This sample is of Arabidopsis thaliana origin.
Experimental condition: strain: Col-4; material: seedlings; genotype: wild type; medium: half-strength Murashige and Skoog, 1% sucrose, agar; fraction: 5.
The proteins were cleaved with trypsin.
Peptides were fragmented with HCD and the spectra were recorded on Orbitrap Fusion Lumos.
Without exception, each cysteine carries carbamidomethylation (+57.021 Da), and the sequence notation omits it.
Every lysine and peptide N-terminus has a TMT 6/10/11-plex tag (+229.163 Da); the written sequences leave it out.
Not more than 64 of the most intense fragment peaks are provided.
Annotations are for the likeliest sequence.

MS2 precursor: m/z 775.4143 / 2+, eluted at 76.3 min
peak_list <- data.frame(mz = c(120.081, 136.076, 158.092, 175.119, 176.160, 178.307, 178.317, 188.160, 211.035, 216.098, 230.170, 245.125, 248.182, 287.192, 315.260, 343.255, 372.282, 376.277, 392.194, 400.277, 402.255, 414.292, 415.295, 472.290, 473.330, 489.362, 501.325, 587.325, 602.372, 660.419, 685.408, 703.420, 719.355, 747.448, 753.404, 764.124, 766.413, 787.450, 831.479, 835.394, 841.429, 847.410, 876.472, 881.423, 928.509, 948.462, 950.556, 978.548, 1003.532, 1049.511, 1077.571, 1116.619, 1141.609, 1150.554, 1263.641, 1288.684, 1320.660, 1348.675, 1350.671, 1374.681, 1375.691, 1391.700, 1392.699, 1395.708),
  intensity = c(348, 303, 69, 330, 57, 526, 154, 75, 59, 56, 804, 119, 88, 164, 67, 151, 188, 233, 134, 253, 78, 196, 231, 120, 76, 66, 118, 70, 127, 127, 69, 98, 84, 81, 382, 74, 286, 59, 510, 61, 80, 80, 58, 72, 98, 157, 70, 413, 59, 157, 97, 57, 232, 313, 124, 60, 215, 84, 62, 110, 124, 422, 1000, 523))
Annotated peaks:
| m/z | ion |
|---|---|
| 120.081 | F immonium |
| 136.076 | Y immonium |
| 158.092 | y1-NH3+ |
| 175.119 | y1+ |
| 230.170 | cleaved tag |
| 245.125 | y2-NH3+ |
| 287.192 | b1+ |
| 372.282 | a2+ |
| 392.194 | y3-NH3+ |
| 400.277 | b2+ |
| 473.330 | a3+ |
| 501.325 | b3+ |
| 602.372 | b4+ |
| 685.408 | b5-H2O+ |
| 703.420 | b5+ |
| 719.355 | y5+ |
| 766.413 | p-H2O++ |
| 831.479 | b6+ |
| 847.410 | y6+ |
| 948.462 | y7+ |
| 950.556 | a7+ |
| 978.548 | b7+ |
| 1049.511 | y8+ |
| 1141.609 | b8+ |
| 1150.554 | y9+ |
| 1263.641 | y10+ |
| 1288.684 | b9+ |
Match: GLTTTQFYFSR
Certainty: 99%
PTMs: only the fixed ones; Chemical formula: C69[13C]4H109N16[15N]O20; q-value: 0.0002; Protein: Magnesium protoporphyrin IX methyltransferase, chloroplastic (CHLM, Q9SW18); Organism: Arabidopsis thaliana